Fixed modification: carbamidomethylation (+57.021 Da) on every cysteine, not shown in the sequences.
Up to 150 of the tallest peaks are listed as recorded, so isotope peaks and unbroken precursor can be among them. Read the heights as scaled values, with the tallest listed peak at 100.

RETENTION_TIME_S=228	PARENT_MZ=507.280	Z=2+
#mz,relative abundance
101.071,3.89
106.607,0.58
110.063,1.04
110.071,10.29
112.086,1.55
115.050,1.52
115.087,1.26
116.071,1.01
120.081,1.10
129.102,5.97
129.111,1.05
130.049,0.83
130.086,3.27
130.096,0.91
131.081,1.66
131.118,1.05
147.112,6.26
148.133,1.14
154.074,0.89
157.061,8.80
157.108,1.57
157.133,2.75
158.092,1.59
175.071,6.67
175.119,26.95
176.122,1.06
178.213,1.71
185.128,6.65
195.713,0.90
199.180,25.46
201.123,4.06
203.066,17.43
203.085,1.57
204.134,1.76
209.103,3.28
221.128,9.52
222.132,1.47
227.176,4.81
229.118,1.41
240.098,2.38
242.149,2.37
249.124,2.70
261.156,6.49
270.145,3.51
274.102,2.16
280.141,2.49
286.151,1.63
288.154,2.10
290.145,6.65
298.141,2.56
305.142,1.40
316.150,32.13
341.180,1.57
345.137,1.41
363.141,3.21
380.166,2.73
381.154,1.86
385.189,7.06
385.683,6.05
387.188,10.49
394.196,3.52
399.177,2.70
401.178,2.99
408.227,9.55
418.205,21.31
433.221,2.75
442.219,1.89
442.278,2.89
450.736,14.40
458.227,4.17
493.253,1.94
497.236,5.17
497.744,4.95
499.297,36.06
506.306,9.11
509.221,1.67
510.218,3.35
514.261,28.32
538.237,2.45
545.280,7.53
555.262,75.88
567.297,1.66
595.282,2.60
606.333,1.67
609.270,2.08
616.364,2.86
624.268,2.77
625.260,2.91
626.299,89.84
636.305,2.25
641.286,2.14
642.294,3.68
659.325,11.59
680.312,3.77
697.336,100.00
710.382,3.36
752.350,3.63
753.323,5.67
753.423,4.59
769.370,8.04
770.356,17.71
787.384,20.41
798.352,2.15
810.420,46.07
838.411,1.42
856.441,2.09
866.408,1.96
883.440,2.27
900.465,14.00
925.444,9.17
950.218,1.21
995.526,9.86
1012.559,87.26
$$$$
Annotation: 147.112 = y1 +K | 204.134 = y2 +G | 261.156 = y3 +G | 408.227 = y4 +F | 545.280 = y5 +H | 659.325 = y6 +N | 787.384 = y7 +Q | 394.196 = y7²⁺ | 900.465 = y8 +L | 450.736 = y8²⁺ | 227.176 = b2 +IL | 606.333 = b5 +QNH | 810.420 = b7 +FG | 129.102 = y1-H2O | 130.086 = y1-NH3 | 642.294 = y6-NH3 | 770.356 = y7-NH3 | 385.683 = y7-NH3²⁺ | 883.440 = y8-NH3 | 442.219 = y8-NH3²⁺ | 199.180 = a2 | 380.166 = internal QNH | 399.177 = internal NHF | 493.253 = internal LQNH | 101.071 = imm. Q | 110.071 = imm. H | 120.081 = imm. F
Leading candidate: ILQNHFGGK
How sure: 99%
Matched intensity: 24%
Backbone bonds with an ion: 8 of 8
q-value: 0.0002
Precursor neutral mass: 1012.545 Da
Stretches of unproven order: none

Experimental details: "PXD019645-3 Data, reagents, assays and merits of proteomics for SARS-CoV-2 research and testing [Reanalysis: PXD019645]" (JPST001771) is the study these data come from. Sample conditions: material: cells. Protease: trypsin. These spectra were measured on Orbitrap Fusion Lumos.